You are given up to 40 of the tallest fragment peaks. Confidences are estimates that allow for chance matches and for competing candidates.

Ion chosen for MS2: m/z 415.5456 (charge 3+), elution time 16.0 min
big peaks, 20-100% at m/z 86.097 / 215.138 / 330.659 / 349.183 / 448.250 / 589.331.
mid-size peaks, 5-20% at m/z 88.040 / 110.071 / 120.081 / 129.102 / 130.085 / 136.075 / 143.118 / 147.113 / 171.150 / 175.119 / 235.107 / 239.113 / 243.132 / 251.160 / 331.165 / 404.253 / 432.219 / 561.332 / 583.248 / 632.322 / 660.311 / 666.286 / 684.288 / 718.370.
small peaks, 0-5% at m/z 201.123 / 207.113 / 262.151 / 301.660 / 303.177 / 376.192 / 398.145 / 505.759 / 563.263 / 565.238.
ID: HTATGDTIVSSR
Posterior probability: 99%
PTMs: none; Observed mass: 1243.615 Da
Fragment annotation: immonium L/I (86.097), immonium D (88.040), immonium H (110.071), y1+ (175.119), int. TI (215.138), b2+ (239.113), y2+ (262.151), y3+ (349.183), y4+ (448.250), y5+ (561.332), b6-H2O+ (565.238), b6+ (583.248), b7-H2O+ (666.286), b7+ (684.288)

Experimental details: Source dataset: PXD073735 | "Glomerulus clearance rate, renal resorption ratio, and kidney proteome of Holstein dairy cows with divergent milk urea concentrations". Sampled organism(s): Bos taurus. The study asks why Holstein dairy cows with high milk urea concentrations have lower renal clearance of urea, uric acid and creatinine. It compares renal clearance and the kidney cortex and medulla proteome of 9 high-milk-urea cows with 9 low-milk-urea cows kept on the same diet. The sample: strain: German Holstein; material: kidney cortex and medulla; medium: total mixed ration, 15% crude protein. Enzymatic digestion was performed using trypsin. Instrument for these spectra: Q Exactive HF.